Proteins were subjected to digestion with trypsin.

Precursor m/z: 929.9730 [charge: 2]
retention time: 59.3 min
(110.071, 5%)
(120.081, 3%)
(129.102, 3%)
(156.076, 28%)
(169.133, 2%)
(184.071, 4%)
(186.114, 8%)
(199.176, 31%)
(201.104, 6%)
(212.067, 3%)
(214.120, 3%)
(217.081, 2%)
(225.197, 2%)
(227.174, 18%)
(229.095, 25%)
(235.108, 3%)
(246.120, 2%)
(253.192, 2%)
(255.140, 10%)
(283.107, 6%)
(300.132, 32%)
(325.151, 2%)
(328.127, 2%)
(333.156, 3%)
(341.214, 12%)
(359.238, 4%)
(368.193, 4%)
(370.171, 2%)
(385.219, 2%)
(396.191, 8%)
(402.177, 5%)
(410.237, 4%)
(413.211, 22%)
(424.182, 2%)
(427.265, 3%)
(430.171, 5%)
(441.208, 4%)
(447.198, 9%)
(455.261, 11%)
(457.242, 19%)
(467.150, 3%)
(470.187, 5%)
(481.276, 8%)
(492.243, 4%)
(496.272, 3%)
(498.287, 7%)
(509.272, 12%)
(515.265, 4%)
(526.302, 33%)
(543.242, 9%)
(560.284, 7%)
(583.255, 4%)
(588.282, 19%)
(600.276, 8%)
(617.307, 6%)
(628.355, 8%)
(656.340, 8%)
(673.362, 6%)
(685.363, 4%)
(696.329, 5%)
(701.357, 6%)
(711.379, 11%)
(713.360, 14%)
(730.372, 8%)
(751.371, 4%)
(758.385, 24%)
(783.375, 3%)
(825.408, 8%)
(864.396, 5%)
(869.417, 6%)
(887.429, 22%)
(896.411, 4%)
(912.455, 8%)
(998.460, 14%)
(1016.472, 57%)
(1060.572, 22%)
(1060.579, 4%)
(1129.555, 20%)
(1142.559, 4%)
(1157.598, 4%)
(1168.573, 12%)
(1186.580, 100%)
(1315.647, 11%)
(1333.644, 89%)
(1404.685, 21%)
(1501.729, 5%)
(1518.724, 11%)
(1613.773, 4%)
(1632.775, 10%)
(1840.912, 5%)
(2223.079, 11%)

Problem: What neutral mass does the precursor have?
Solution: Mass (neutral) 1857.931 Da, computed as (m/z − 1.00728) × 2.

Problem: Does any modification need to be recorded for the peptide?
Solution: The answer is no.

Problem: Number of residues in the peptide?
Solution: 17 residues.

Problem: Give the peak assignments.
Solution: 110.071 -> immonium H, 120.081 -> immonium F, 156.076 -> y1, 227.174 -> b2, 229.095 -> int(NN), 255.140 -> y2, 300.132 -> int(NNA), 333.156 -> int(NAF), 341.214 -> b3, 413.211 -> int(INNA), 427.265 -> a4, 447.198 -> int(NNAF), 455.261 -> b4, 457.242 -> y4, 509.272 -> b5-17, 526.302 -> b5, 588.282 -> y5, 656.340 -> b6-17, 673.362 -> b6, 701.357 -> y6, 713.360 -> b7-17, 758.385 -> y7, 869.417 -> y8-18, 887.429 -> y8, 998.460 -> y9-18, 1016.472 -> y9, 1129.555 -> y10, 1168.573 -> y11-18, 1186.580 -> y11, 1315.647 -> y12-18, 1333.644 -> y12, 1404.685 -> y13, 1518.724 -> y14, 1632.775 -> y15

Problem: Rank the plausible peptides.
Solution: IINNAFGIEEGLMTTVH
Estimated confidence: very strong, 99%